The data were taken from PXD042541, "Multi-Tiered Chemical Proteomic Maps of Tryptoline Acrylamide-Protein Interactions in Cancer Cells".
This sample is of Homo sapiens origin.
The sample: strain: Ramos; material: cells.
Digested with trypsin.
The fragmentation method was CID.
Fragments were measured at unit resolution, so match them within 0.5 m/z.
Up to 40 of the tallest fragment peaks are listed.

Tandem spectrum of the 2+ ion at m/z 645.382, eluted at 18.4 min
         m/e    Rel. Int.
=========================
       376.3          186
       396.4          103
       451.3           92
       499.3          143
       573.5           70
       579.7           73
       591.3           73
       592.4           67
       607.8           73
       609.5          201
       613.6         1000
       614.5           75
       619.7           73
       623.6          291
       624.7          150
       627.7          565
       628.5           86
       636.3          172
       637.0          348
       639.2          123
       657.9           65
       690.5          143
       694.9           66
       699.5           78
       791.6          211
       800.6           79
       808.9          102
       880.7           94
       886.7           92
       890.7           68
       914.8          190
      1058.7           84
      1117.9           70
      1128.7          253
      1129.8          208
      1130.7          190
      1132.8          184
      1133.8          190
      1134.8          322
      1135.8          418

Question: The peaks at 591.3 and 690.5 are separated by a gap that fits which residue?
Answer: A difference of 99.2 is observed; it matches valine (V), residue mass 99.1.

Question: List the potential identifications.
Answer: (+304.21)-ANTVTPAVGR
Probability correct: 99%

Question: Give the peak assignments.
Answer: 499.3 [y5+], 699.5 [y7+], 800.6 [y8+], 376.3 [b1+], 591.3 [b3+], 690.5 [b4+], 791.6 [b5+], 1058.7 [b8+], 573.5 [b3-H2O+], 636.3 [precursor-H2O++]